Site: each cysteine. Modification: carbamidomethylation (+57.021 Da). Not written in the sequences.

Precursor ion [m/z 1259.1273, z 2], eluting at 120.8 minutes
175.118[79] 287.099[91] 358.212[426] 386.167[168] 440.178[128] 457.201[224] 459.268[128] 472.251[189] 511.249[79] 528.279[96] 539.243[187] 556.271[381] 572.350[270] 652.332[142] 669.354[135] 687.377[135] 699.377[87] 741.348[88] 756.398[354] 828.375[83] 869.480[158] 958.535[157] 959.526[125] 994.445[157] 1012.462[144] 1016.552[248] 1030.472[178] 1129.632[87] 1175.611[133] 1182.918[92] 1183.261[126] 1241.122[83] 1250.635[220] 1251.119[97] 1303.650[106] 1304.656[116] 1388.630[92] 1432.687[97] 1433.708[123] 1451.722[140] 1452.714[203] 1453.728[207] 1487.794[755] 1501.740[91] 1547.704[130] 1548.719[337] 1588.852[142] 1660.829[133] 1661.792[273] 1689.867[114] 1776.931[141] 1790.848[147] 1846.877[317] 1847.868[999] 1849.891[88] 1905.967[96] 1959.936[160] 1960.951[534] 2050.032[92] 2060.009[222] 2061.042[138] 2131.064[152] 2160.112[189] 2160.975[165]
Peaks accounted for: 1487.794 (y13), 358.212 (y3), 756.398 (y7), 1016.552 (y9), 1250.635 (parent-NH3^2), 472.251 (y4), 1030.472 (b10), 869.480 (y8), 1012.462 (b10-H2O), 1588.852 (y14), 1776.931 (y16), 687.377 (y12-NH3^2), 1689.867 (y15), 1905.967 (y17), 2050.032 (y19), 1388.630 (b13), 1501.740 (b14), 741.348 (b7), 1129.632 (y10), 699.377 (y6), 828.375 (b8)
First choice: (pyro)-QKVEGSESTTPFNLFIGNLNPNK
Confidence in the match: 99%
PTMs: cyclisation to pyroglutamate on the N-terminus | Chemical formula: C112H173N29O37 | Calculated monoisotopic mass: 2516.2547 Da | Precursor mass error: -5.8 ppm | Measured neutral mass: 2516.240 Da | Order not shown by the fragments: Q1-E4, G5-S6, P11-N13, N18-L19, P21-K23

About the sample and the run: Organism(s): Cricetulus griseus. Sample conditions: strain: CHO-K1 (monoclonal antibody producing); material: cells; medium: SFM-II; treatment: 37 °C (no shift). Protease: trypsin. Fragmentation was carried out by HCD, with Orbitrap Eclipse as the instrument.